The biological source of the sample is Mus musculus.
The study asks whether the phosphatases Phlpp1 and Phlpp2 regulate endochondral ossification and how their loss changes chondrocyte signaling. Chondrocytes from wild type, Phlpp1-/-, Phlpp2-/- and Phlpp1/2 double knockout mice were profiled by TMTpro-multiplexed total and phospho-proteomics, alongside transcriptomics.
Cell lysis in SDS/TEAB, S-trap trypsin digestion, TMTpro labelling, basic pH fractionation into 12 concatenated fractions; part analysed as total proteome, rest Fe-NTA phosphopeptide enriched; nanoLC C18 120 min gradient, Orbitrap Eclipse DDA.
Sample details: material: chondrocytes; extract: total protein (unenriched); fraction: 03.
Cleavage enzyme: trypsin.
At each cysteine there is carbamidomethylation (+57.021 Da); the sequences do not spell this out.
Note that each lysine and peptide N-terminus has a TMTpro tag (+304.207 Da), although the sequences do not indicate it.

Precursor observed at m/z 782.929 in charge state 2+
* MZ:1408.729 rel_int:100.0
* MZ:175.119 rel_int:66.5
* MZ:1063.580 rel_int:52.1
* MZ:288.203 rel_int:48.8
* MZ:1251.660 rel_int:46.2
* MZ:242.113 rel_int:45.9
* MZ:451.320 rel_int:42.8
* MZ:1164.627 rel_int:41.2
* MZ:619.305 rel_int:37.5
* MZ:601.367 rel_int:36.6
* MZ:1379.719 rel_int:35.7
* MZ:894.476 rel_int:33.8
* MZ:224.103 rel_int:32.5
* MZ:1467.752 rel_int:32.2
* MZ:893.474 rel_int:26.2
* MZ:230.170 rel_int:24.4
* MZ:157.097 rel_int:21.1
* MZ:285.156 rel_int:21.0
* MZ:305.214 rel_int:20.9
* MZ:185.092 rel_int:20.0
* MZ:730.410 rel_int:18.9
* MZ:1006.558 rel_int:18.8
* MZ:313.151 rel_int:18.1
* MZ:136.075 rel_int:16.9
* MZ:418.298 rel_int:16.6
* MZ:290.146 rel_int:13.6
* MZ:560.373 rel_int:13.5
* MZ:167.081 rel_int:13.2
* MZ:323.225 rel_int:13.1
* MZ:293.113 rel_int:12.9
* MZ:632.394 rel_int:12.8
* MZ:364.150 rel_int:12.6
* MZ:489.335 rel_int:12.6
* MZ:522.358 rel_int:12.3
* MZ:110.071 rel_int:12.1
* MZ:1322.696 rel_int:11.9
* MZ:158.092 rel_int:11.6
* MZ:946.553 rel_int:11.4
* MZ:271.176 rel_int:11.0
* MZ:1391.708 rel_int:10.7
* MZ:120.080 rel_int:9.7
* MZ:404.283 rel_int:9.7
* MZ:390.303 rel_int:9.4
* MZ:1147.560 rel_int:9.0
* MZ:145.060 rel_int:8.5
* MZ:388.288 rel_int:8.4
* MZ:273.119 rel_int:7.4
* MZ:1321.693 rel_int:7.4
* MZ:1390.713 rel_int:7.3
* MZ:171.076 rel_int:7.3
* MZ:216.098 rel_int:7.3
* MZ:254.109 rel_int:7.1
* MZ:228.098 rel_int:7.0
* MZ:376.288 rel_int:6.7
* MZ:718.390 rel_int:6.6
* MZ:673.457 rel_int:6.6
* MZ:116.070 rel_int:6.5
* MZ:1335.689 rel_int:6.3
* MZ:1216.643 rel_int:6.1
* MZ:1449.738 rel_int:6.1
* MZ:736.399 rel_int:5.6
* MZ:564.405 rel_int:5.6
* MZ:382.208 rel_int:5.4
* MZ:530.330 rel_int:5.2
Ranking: {"LAALASDISEDR": "secure, 99%"}
Monoisotopic mass: 1563.8429 Da; Intensity explained: 19%; Bonds covered: 7 of 11; Species: Mus musculus
Identified fragments: 158.092 y1-NH3; 175.119 y1; 273.119 y2-NH3; 290.146 y2; 305.214 cleaved tag; 390.303 a1; 418.298 b1; 489.335 b2; 560.373 b3; 619.305 y5; 673.457 b4; 946.553 b7; 1147.560 y11